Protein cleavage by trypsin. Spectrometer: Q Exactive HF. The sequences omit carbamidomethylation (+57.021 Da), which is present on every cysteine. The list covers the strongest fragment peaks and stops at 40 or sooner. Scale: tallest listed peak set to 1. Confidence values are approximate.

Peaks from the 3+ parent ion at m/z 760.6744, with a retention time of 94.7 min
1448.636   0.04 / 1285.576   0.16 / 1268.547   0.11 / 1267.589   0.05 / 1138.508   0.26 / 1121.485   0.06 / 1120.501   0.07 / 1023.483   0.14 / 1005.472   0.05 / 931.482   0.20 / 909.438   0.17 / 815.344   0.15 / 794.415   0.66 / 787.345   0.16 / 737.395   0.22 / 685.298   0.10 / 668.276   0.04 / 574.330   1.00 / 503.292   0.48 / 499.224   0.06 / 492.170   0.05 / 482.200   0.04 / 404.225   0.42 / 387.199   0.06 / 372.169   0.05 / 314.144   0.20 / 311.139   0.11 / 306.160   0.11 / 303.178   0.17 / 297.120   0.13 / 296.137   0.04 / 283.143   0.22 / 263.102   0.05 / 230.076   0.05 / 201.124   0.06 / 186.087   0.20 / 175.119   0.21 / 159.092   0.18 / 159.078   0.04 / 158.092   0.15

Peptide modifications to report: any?
Yes. Present: deamidation on N12.

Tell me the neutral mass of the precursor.
2279.001 Da, which is the difference m/z − 1.00728 multiplied by 3.

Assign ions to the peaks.
175.119 y(1) +R | 303.178 y(3) +GA | 404.225 y(4) +T | 503.292 y(5) +V | 574.330 y(6) +A | 737.395 y(7) +Y | 794.415 y(8) +G | 909.438 y(9) +N[Deamidated] | 1023.483 y(10) +N | 1138.508 y(11) +D | 1285.576 y(12) +F | 1448.636 y(13) +Y | 186.087 b(2) +NA | 314.144 b(3) +Q | 499.224 b(5) +GQ | 685.298 b(6) +W | 387.199 y(4)-NH3 | 1005.472 y(10)-H2O | 1120.501 y(11)-H2O | 1121.485 y(11)-NH3 | 1268.547 y(12)-NH3 | 296.137 b(3)-H2O | 297.120 b(3)-NH3 | 482.200 b(5)-NH3 | 668.276 b(6)-NH3 | 815.344 b(7)-NH3 | 158.092 a(2) | 201.124 internal-VT | 230.076 internal-DN | 263.102 internal-FD | 283.143 internal-FY-CO | 311.139 internal-FY | 372.169 internal-GQW | 492.170 internal-FDNN[Deamidated] | 159.092 W immonium

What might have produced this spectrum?
* NAQGQWFYFDNN[Deamidated]GYAVTGAR 0.99

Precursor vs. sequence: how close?
That is an error of -0.8 ppm, since the calculated m/z is 760.6750.

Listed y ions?
y1, y3, y4, y5, y6, y7, y8, y9, y10, y11, y12 and y13.